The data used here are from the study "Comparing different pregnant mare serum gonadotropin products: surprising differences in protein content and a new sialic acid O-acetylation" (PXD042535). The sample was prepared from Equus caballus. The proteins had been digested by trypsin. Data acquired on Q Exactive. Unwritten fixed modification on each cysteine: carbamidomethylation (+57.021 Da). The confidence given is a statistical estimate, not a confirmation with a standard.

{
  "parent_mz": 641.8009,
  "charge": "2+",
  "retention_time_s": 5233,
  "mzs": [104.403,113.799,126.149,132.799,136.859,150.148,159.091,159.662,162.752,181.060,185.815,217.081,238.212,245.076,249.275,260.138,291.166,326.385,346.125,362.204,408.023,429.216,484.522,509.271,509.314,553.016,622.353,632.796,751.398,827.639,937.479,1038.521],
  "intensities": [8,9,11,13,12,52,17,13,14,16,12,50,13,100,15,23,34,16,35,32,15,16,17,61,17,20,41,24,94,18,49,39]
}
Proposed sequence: DETWELFASGK (prob. 99%)
Mods: none | Matched intensity: 64% | Cleavages seen: 7 of 10 | Precursor neutral mass: 1281.587 Da | Cleavage: one end was not made by the enzyme
Interpreted peaks: [(159.091, "W immonium"), (217.081, "a(2)"), (245.076, "b(2)"), (291.166, "y(3)"), (346.125, "b(3)"), (362.204, "y(4)"), (509.271, "y(5)"), (622.353, "y(6)"), (632.796, "precursor-H2O++"), (751.398, "y(7)"), (937.479, "y(8)"), (1038.521, "y(9)")]